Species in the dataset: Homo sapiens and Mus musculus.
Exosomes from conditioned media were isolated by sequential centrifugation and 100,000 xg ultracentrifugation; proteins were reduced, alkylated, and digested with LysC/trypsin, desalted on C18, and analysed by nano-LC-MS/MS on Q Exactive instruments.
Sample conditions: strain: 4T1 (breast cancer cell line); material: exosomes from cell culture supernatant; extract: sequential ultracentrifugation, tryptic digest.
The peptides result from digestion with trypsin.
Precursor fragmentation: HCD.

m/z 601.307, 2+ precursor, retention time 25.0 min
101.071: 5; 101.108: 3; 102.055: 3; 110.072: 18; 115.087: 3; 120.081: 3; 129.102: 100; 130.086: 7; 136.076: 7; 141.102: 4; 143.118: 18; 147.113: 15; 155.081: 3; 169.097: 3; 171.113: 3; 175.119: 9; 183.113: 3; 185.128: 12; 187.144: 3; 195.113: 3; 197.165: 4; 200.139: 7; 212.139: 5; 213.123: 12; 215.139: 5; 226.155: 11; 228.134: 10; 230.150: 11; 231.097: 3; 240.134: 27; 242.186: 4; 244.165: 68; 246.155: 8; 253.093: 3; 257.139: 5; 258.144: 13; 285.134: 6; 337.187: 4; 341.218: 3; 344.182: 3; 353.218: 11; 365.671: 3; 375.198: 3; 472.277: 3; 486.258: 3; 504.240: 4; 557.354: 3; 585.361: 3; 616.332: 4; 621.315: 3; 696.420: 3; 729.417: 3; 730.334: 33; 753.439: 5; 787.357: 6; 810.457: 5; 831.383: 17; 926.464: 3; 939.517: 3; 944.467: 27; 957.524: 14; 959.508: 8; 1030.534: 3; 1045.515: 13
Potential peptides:
1. [+57.0215]-VTLTPEEEAR: favoured, 80%
2. another sequence or form: outside chance, 20%
Precursor neutral mass: 1200.599 Da
Labelled peaks: 129.102: a1; 730.334: y6; 240.134: b2-18; 944.467: y8; 831.383: y7; 258.144: b2; 1045.515: y9; 353.218: b3-18; 230.150: a2; 175.119: y1; 246.155: y2; 215.139: internal-TL; 504.240: y4; 365.671: y6^2; 472.277: b4; 102.055: immonium E; 375.198: y3; 926.464: y8-18; 187.144: internal-TL-28